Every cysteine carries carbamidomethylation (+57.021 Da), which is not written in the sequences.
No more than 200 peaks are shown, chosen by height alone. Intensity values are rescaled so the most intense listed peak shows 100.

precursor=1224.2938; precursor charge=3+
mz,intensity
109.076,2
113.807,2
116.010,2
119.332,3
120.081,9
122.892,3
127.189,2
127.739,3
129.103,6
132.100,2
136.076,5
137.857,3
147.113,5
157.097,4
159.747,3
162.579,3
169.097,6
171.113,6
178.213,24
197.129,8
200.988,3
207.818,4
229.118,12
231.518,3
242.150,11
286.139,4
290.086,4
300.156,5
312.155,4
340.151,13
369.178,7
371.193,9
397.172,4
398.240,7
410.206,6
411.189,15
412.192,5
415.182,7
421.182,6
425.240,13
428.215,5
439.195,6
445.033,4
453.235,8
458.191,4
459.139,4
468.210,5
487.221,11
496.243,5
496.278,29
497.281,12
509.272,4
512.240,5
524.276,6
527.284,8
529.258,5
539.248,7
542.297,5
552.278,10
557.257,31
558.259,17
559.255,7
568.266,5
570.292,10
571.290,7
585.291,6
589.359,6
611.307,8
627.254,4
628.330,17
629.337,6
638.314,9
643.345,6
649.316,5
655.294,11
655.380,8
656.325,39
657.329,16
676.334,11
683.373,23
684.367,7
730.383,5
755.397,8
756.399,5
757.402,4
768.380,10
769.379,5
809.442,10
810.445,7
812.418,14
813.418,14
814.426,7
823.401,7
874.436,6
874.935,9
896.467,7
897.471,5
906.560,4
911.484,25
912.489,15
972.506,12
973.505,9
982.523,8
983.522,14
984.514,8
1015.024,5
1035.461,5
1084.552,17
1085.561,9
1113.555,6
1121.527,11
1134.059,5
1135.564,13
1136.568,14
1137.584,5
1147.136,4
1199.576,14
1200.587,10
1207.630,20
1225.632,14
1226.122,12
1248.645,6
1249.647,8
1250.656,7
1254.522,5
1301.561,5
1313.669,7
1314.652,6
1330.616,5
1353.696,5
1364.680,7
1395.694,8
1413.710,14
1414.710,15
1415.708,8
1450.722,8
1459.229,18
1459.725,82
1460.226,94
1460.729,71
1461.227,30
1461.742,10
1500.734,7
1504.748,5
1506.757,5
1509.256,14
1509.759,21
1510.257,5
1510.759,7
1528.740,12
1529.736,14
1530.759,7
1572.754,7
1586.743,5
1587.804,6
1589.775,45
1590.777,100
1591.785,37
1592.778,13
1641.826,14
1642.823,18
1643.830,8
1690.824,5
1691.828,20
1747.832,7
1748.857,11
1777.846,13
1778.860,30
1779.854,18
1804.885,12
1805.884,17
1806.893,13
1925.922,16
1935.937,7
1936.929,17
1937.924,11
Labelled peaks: none made
Match: unassigned
Precursor neutral mass: 3669.860 Da

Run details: The material is from Borreliella burgdorferi.